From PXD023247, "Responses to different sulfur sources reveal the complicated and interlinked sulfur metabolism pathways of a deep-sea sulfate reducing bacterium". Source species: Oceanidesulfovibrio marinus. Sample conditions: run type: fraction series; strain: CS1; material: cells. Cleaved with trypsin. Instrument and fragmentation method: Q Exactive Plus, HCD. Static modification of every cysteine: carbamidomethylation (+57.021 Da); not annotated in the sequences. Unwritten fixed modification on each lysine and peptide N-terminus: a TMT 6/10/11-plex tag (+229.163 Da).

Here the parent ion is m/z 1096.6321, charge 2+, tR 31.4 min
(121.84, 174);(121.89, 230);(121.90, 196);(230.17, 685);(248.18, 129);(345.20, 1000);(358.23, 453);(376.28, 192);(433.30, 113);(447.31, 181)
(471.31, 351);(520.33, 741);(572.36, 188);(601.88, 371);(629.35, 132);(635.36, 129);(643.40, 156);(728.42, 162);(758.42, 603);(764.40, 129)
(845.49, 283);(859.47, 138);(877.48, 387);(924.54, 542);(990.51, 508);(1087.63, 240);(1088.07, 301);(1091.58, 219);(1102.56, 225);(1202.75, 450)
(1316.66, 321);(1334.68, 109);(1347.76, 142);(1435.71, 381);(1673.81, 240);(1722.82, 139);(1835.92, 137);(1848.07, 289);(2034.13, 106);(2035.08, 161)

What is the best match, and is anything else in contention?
{"N(deam)GQVVFDKPATEAK": "99%"}

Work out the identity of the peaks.
376.28 = y1+, 447.31 = y2+, 845.49 = y6+, 1202.75 = y7+, 601.88 = y7++, 1848.07 = y13+, 924.54 = y13++, 345.20 = b1+, 629.35 = b4+, 728.42 = b5+, 990.51 = b7+, 1347.76 = b8+, 758.42 = b10++, 1087.63 = p-H2O++, 230.17 = whole tag

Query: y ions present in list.
y1, y2, y6, y7 and y13.

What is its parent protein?
UPF0597 protein DQK91_02560 (DQK91_02560, A0A6P1ZM22), residues 148 to 161 (other genes whose proteins hold it: 1).